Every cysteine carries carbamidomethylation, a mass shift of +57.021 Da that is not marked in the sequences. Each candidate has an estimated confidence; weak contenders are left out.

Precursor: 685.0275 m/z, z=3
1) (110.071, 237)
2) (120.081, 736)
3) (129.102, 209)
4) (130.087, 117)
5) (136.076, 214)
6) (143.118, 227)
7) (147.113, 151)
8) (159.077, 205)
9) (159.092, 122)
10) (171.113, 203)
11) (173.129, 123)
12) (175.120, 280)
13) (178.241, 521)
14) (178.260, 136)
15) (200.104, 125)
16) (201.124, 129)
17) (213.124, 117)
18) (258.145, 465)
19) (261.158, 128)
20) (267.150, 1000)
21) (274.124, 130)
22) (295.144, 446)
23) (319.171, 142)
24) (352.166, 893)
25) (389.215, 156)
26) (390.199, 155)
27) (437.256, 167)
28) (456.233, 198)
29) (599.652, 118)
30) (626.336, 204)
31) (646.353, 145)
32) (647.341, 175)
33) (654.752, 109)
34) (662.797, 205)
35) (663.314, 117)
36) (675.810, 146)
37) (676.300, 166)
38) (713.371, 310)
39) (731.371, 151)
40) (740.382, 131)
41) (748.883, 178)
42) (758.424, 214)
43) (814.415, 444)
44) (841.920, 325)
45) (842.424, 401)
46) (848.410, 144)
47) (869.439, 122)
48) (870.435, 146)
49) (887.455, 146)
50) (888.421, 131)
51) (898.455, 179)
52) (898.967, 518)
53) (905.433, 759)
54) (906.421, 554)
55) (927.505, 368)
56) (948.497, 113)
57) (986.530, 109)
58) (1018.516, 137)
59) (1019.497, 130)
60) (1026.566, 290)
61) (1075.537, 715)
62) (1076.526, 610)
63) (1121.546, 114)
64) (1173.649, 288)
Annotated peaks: immonium F = 120.081, b3 = 258.145, y8 = 814.415, y15(2+) M+1 = 842.424, y9 = 927.505, y15(2+) = 841.920, y7 = 713.371, y10 = 1026.566, y11 = 1173.649, y1 = 175.120, immonium H = 110.071, b2 = 159.077, y6 = 626.336, y4 = 456.233, y16(2+) = 898.455, y14(2+) = 748.883, y12-17(2+) = 647.341, y3 = 319.171, y14-17(2+) = 740.382, immonium W = 159.092
Possible peptides:
1) TGVLWEGHFVLTSGLHSGR (almost certain)
Elemental formula: C93H141N27O26
Theoretical neutral mass: 2052.0541 Da
Precursor error: +3.2 ppm
Explained intensity: 34%
Observed mass: 2052.061 Da

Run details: The biological source of the sample is Moorella thermoacetica ATCC 39073. Experimental condition: strain: ATCC 39073. Digestion of the proteins employed trypsin. Which instrument and fragmentation? Orbitrap Fusion Lumos and HCD.